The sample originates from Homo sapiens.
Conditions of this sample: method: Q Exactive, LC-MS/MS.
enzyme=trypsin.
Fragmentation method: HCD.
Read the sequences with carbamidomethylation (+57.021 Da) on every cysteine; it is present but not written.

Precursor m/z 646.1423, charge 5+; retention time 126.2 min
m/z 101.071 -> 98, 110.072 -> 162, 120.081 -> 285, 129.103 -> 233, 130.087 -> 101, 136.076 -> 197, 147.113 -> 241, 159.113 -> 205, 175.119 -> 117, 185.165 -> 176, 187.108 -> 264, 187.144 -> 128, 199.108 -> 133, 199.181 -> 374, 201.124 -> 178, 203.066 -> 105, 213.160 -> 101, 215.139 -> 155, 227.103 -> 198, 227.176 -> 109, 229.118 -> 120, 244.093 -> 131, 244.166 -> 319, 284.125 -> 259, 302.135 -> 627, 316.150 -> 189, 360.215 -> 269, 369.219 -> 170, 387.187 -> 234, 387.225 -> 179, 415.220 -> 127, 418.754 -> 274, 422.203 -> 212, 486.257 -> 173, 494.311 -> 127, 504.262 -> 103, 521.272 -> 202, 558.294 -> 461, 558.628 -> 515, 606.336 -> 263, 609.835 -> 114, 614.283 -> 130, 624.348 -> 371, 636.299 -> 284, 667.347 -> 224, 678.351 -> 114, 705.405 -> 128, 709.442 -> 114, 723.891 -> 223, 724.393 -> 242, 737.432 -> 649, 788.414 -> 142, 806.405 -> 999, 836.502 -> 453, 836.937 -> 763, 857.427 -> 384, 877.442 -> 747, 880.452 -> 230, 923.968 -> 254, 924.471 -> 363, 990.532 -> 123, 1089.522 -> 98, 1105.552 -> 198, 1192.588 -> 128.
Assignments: y_1 +K (147.113), y_4 +PHL (494.311), y_6 +PN (705.405), y_10 2+ (609.835), y_11 2+ +D (667.347), y_12 2+ +I (723.891), y_13 2+ +E (788.414), y_14 2+ +P (836.937), y_14 3+ (558.294), y_15 2+ +S (880.452), y_16 2+ +S (923.968), b_6 (624.348), b_7 +L (737.432), b_7 2+ (369.219), b_8 +V (836.502), b_8 2+ (418.754), y_1-H2O (129.103), y_1-NH3 (130.087), b_6-H2O (606.336), b_7-H2O 2+ (360.215), a_7 (709.442), Q immonium (101.071), H immonium (110.072), y_14 3+ 13C (558.628), y_12 2+ 13C (724.393), y_16 2+ 13C (924.471)
Suggested sequence: RPTPATLVLTSDQSSPEIDEDRIPNPHLK
Estimated probability: 90%
Also possible: none in contention
Molecular formula: C139H228N40O48
Share of listed intensity explained: 45%
Bonds covered: 13 of 28
Precursor neutral mass: 3225.675 Da
Order not shown by the fragments: R1-T6, L9-Q13, E20-I23, P24-N25, P26-L28